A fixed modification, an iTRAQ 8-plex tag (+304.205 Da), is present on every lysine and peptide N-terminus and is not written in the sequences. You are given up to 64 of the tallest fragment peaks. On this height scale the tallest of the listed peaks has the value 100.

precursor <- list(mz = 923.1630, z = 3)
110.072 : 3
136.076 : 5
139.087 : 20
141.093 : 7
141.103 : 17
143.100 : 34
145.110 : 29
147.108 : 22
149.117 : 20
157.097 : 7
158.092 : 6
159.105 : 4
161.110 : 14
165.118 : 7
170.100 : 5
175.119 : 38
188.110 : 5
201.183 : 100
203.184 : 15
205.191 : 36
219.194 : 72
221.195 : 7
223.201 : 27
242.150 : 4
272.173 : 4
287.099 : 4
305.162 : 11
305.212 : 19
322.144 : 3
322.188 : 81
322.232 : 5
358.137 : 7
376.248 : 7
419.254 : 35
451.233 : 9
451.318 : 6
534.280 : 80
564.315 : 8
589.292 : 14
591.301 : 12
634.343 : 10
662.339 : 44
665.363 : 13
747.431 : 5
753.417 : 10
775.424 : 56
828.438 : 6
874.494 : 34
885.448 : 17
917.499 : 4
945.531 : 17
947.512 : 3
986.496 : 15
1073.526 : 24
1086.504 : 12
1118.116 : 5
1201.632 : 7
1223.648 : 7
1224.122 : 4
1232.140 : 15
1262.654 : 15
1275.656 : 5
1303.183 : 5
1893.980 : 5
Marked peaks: 175.119 [y1], 322.188 [y2], 451.233 [y3], 564.315 [y4], 665.363 [y5], 885.448 [y7], 986.496 [y8], 1073.526 [y9], 753.417 [y10^2+], 1893.980 [y14], 419.254 [b1], 534.280 [b2], 591.301 [b3], 662.339 [b4], 775.424 [b5], 874.494 [b6], 945.531 [b7], 1262.654 [b10], 1223.648 [b18^2+], 158.092 [y1-17], 305.162 [y2-17], 634.343 [a4], 747.431 [a5], 917.499 [parent-17^3+], 242.150 [GAL internal], 136.076 [imm. Y], 305.212 [intact tag]
Rank 1: NDGALVATTDKSTGYTLEFR, very strong, 99%
PTMs: only the fixed ones
Calculated mass: 2766.4649 Da
Precursor mass error: +0.8 ppm
From protein: Fascin (A0A3Q1G616)
Residues: 201-220
Organism: Acanthochromis polyacanthus
Neutral mass: 2766.467 Da
Residues the ladder does not order: T8-D10, G14-Y15

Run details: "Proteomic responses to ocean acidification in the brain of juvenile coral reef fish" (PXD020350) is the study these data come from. The sample was obtained from Acanthochromis polyacanthus. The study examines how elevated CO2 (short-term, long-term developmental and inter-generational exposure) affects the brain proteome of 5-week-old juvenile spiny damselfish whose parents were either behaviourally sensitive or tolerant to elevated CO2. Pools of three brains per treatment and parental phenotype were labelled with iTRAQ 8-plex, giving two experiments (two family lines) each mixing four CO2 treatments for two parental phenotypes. Peptides were generated by digestion with trypsin. Measured on Q Exactive HF.